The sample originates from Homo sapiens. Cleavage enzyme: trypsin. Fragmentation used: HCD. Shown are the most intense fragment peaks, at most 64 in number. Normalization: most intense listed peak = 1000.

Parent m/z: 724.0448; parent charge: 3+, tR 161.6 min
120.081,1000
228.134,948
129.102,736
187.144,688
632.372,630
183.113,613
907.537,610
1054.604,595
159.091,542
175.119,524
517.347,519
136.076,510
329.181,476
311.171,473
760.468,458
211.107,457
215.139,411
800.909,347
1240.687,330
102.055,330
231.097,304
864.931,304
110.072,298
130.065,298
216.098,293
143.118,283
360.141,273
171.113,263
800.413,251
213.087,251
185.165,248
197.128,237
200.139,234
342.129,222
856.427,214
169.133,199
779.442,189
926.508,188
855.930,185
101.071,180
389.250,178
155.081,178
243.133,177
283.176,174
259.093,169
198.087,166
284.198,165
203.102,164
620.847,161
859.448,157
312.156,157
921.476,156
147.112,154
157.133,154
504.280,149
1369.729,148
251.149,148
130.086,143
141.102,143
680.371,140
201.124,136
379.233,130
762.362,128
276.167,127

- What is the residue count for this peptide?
  17 residues long.

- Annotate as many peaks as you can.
  120.081 → imm F
228.134 → b2
129.102 → y1-H2O
187.144 → int. TL-CO
632.372 → y5
907.537 → y7
1054.604 → y8
159.091 → imm W
517.347 → y4
329.181 → b3
311.171 → b3-H2O
760.468 → y6
211.107 → b2-NH3
215.139 → int. TL
800.909 → y12++ isotope
1240.687 → y9
102.055 → imm E
231.097 → int. ET
864.931 → y13++
216.098 → int. NT
360.141 → int. ETE
800.413 → y12++
213.087 → int. ET-H2O
197.128 → int. TL-H2O
200.139 → a2
342.129 → int. ETE-H2O
856.427 → y13-NH3++
855.930 → y13-H2O++
243.133 → int. LE
259.093 → int. EE
198.087 → int. NT-H2O
203.102 → int. ET-CO
620.847 → y9++
312.156 → b3-NH3
921.476 → y14++
147.112 → y1
504.280 → int. FKDI
1369.729 → y10
130.086 → y1-NH3

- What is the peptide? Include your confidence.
  LNTLETEEWFFKDITRK - 0.99

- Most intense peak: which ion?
  The signal at m/z 120.081 corresponds to imm F, namely the immonium ion of phenylalanine.

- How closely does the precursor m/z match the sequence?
  Calc. m/z 724.0441, error +0.9 ppm.

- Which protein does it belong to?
  Tyrosine-protein kinase Lyn (LYN, P07948), residues 121 to 137.

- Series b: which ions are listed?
  b2 and b3.